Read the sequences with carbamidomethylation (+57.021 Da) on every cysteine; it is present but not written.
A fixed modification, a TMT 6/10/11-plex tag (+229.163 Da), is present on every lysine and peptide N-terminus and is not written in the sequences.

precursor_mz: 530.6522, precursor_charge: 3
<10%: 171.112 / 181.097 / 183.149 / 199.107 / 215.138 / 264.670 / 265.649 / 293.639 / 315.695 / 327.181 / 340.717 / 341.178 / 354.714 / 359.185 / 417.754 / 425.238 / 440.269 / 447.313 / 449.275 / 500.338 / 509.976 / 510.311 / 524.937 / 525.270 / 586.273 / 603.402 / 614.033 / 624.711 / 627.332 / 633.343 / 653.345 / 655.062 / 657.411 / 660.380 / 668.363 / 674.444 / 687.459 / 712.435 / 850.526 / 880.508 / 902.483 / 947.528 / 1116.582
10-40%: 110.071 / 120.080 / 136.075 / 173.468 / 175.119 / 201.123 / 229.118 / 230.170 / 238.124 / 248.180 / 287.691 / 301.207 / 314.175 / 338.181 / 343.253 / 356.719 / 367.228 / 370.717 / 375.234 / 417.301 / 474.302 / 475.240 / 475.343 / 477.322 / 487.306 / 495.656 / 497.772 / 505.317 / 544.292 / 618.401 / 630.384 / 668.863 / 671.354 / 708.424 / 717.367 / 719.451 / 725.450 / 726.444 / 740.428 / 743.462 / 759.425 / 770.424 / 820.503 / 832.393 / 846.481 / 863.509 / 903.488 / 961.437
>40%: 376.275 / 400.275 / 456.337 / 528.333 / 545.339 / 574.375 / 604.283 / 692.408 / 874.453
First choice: HYPIYLPTK
Conf.: 99%
Alternatives: none found
PTMs: only the fixed ones | Formula: C72[13C]8H122N14[15N]2O17 | Calculated monoisotopic mass: 1588.9383 Da | From protein: chitin synthase (CTHT_0030070, G0S3N9) | Location: 980-988 | Protein's organism: Chaetomium thermophilum | Measured neutral mass: 1588.935 Da | Residues the ladder does not order: none
Peak assignments: imm H (110.071), imm Y (136.075), intact tag (230.170), b2(2+) (265.649), y3(2+) (287.691), b3(2+) (314.175), b1 (367.228), b4(2+) (370.717), y1 (376.275), y2 (477.322), y3 (574.375), y4 (687.459), a4 (712.435), b4 (740.428), y5 (850.526), b5 (903.488)

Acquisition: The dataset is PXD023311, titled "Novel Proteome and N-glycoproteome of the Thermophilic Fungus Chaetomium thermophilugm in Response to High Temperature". The sample comes from Thermochaetoides thermophila. The sample was digested using trypsin. Mass spectrometer: Q Exactive Plus. Fragmentation method: HCD.